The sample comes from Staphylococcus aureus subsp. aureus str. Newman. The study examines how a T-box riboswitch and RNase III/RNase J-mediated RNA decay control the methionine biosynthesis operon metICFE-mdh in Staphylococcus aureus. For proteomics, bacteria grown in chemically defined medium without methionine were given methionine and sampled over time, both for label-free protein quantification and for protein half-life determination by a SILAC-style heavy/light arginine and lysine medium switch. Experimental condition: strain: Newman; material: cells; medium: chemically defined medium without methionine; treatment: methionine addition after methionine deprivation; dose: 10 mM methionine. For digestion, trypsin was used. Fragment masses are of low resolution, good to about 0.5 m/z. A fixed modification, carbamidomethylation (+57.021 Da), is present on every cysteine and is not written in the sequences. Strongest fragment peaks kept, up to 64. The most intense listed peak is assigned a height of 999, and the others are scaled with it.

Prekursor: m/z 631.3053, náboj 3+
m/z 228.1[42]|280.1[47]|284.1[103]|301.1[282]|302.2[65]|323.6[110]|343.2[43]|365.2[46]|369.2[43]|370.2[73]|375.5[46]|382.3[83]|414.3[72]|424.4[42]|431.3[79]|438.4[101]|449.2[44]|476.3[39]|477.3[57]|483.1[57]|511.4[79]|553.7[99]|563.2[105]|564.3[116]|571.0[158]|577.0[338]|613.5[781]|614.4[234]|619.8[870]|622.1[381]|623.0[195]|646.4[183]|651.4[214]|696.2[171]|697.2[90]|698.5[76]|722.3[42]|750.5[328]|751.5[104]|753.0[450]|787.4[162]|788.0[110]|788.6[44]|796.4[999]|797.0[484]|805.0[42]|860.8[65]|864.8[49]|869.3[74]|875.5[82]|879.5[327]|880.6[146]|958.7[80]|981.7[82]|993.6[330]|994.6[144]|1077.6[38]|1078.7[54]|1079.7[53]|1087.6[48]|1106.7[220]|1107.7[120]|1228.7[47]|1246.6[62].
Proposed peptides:
1. YHSIISNSDNDPEK[Label:13C(6)15N(2)]EK[Label:13C(6)15N(2)]: 0.99
Calculated mass: 1890.8930 Da
Error: +0.5 ppm
Share of listed intensity explained: 32%
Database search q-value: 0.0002
Protein match: Catabolite control protein A (ccpA, P67655)
Assigned peaks: 284.1 y2, 301.1 b2, 323.6 y5++, 370.2 b3-H2O, 438.4 y7++, 577.0 y15+++, 646.4 y5, 696.2 y12++, 753.0 y13++, 787.4 a7 or y14-H2O++, 796.4 y14++, 805.0 b14++, 864.8 y15++, 869.3 b15++, 875.5 y7, 1077.6 y9, 1246.6 b11